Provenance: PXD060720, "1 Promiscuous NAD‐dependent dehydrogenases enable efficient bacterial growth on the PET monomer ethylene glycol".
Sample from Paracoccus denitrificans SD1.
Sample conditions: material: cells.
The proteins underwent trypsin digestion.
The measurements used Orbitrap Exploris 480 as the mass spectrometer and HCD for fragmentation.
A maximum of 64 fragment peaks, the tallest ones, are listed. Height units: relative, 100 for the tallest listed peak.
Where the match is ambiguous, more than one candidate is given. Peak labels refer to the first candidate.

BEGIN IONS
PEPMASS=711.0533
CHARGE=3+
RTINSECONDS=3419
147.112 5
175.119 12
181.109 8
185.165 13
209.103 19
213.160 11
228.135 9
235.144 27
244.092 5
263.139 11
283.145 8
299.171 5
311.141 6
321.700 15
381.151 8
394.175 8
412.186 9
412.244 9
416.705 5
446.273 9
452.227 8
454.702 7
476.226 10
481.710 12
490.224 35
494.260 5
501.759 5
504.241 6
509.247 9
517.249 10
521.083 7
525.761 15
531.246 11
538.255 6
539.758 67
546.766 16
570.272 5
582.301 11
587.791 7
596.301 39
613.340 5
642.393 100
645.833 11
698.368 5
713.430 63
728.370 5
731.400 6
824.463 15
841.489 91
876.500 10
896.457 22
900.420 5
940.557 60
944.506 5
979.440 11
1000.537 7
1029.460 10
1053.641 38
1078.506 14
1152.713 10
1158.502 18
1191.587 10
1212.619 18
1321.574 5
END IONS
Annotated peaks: 642.393 (y6+), 841.489 (y8+), 539.758 (b10++), 713.430 (y7+), 940.557 (y9+), 596.301 (b11++), 1053.641 (y10+), 490.224 (b9++), 321.700 (y6++), 824.463 (y8-NH3+), 1078.506 (b10+), 185.165 (internal VL-CO), 481.710 (b9-NH3++), 175.119 (y1+), 645.833 (b12++), 531.246 (b10-NH3++), 979.440 (b9+), 213.160 (internal VL), 1152.713 (y11+), 1191.587 (b11+), 412.244 (y8-H2O++), 509.247 (b4+), 446.273 (y4+), 228.135 (internal VQ), 381.151 (b3+), 587.791 (b11-NH3++), 454.702 (b8++), 1000.537 (y19-NH3++), 570.272 (internal PGNMAV), 299.171 (internal VQA), 244.092 (b2+)
First choice: NEHKPGNMAVLVQAPVTGLR - 0.99
PTMs: none | Chemical formula: C92H155N29O27S | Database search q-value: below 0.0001 | Neutral mass: 2130.138 Da | Residues the ladder does not order: N1-E2, P5-M8, P15-V16, T17-L19